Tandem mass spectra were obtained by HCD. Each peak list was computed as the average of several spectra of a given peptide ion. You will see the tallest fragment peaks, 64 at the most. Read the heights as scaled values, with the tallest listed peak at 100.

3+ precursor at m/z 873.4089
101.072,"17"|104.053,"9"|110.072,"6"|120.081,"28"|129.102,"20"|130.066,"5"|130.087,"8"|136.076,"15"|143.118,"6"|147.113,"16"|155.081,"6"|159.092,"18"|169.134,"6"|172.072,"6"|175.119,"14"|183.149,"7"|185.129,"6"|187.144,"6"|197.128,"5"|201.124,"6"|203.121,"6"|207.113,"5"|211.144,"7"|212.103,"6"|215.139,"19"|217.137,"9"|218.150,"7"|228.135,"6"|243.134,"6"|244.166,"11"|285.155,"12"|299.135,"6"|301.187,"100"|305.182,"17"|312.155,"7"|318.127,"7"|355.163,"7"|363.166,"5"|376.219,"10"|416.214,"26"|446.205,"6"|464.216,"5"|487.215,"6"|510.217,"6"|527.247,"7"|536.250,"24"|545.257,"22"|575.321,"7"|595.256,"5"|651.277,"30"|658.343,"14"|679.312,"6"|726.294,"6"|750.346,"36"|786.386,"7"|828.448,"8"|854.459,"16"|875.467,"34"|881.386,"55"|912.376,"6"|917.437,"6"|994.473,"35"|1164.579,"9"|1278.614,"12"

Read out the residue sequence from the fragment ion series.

Neutral precursor mass: 2617.205 Da, from m/z 873.4089 at charge 3+.

Reading from the C-terminal end, the y series starts at water plus a proton (19.018):
y1 147.113: +128.095 = K
y2 218.150: +71.037 = A
y3 305.182: +87.032 = S
y4 376.219: +71.037 = A
y 536.250: +160.031 = perhaps C + G (order unknown)
y 651.277: +115.027 = D
y 750.346: +99.069 = V
y 881.386: +131.040 = M
y 994.473: +113.087 = L/I
y 1164.579: +170.106 = perhaps A + V, or G + L/I (order unknown)
y 1278.614: +114.035 = N
Intact peptide (MH+) less the final y ion: 1339.60 = residues not identified by this step

b series from the N-terminal end, starting value H+ (1.007):
b 363.166: +362.159 = residues not identified by this step
b 464.216: +101.050 = T
b 595.256: +131.040 = M
b 726.294: +131.038 = M
b 912.376: +186.082 = W

b 912.376 plus y 1278.614 differs from the neutral mass plus two protons by 428.23 = residues not identified by this step

Together the steps give <362.159>TMMW<428.23>N<170.106>LMVD<160.031>ASAK, with each open stretch written as its mass. Leu and Ile weigh the same, so both are written L.

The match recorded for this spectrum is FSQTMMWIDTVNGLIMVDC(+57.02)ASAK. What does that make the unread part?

362.159: FSQ, 362.159 by calculation
428.23: IDTV, 428.227 by calculation
170.106: GL, 170.106 by calculation
160.031: C(+57.02), 160.031 by calculation
Total: 2617.205 Da calculated, 2617.205 Da from the precursor.

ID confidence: very high, 99%
Explained peaks: 881.386 = y8 | 750.346 = y7 | 994.473 = y9 | 651.277 = y6 | 120.081 = imm(F) | 536.250 = y5 | 129.102 = y1-H2O | 159.092 = imm(W) | 101.072 = imm(Q) | 305.182 = y3 | 147.113 = y1 | 1278.614 = y12 | 285.155 = int. NGL | 376.219 = y4 | 1164.579 = y11 | 104.053 = imm(M) | 130.087 = y1-NH3 | 218.150 = y2 | 318.127 = int. MW | 172.072 = int. NG | 446.205 = b4-H2O | 201.124 = y2-NH3 | 912.376 = b7 | 726.294 = b6 | 363.166 = b3 | 207.113 = a2 | 464.216 = b4 | 595.256 = b5